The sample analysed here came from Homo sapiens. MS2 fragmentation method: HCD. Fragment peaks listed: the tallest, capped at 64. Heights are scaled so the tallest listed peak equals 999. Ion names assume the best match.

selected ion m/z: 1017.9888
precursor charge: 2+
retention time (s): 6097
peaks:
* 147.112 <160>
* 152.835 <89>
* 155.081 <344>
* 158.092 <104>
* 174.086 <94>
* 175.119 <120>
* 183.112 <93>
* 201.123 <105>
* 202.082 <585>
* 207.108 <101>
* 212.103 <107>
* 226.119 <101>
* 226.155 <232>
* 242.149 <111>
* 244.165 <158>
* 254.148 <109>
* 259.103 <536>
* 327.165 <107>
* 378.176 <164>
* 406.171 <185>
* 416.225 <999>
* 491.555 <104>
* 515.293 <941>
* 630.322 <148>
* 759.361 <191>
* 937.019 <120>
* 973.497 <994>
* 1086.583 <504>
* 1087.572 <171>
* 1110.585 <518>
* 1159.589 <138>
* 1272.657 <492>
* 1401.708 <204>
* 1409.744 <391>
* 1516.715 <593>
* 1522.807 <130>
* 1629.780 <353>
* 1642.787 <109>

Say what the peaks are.
* 175.119 = y(1)
* 416.225 = y(4)
* 515.293 = y(5)
* 630.322 = y(6)
* 759.361 = y(7)
* 973.497 = y(9)
* 1086.583 = y(10)
* 1272.657 = y(11)
* 1401.708 = y(12)
* 1516.715 = y(13)
* 202.082 = b(2)
* 259.103 = b(3)
* 406.171 = b(4)
* 158.092 = y(1)-17
* 174.086 = a(2)
* 378.176 = a(4)

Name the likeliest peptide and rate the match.
* NSGFLDEWLTLEDVPSGR [confident, 99%]

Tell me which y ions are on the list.
y1, y4, y5, y6, y7, y9, y10, y11, y12 and y13.

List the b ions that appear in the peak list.
b2, b3 and b4.